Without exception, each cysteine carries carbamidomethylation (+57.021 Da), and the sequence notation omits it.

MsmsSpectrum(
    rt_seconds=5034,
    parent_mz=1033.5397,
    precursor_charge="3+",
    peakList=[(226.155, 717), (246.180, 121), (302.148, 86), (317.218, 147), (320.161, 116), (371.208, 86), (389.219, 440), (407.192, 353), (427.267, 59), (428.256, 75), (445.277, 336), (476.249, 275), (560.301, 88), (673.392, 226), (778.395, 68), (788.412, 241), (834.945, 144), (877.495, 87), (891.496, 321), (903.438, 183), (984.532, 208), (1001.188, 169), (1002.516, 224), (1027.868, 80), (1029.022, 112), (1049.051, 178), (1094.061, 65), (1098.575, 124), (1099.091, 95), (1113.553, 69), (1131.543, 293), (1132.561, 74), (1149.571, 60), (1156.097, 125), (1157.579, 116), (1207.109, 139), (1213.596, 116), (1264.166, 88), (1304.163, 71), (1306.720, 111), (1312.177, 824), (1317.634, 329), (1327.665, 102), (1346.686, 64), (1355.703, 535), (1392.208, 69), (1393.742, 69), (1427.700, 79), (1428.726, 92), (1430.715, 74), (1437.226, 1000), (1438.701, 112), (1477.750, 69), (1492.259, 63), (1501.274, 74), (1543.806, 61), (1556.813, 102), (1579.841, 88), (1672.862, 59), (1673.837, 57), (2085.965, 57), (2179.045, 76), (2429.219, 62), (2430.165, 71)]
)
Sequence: PKYSPIVQELRDELLWEVDDLDQAVK (confidence 99%)
Chemical formula: C140H220N34O45
Calculated mass: 3097.5972 Da
Precursor mass error: +0.0 ppm
Cleavages seen: 20 of 25
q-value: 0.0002
Source protein: Phosphatidylserine decarboxylase (ASPBRDRAFT_49221, A0A1L9U396)
Location: 2-27
Protein's organism: Aspergillus brasiliensis
Neutral mass: 3097.597 Da
Marked peaks:
y24^2: 1437.226
y22^2: 1312.177
b2: 226.155
y23^2: 1355.703
b3: 389.219
y4: 445.277
y11: 1317.634
b15^2: 891.496
y10: 1131.543
b4: 476.249
y7: 788.412
y6: 673.392
y9: 1002.516
b16^2: 984.532
y8: 903.438
b17^2: 1049.051
y25^3: 1001.188
y3: 317.218
b14^2: 834.945
y20^2: 1207.109
b19^2: 1156.097
b18^2: 1098.575
y2: 246.180
y19^2: 1157.579
b20^2: 1213.596
y17^2: 1029.022
b22^2: 1327.665
y24-NH3^2: 1428.726
y5: 560.301
b3-H2O: 371.208
prec-NH3^3: 1027.868
y4-NH3: 428.256
y25^2: 1501.274
y12: 1430.715
y10-H2O: 1113.553
b13^2: 778.395
y23-H2O^2: 1346.686
y25-H2O^2: 1492.259
y13: 1543.806
y14: 1672.862
y4-H2O: 427.267

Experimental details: The sample material stems from Aspergillus brasiliensis CBS 101740. Experimental condition: strain: CBS 101740; material: conidia; treatment: pulsed light; dose: 1.24 J/cm2. The sample was digested using trypsin. Note that the instrument was Q Exactive HF.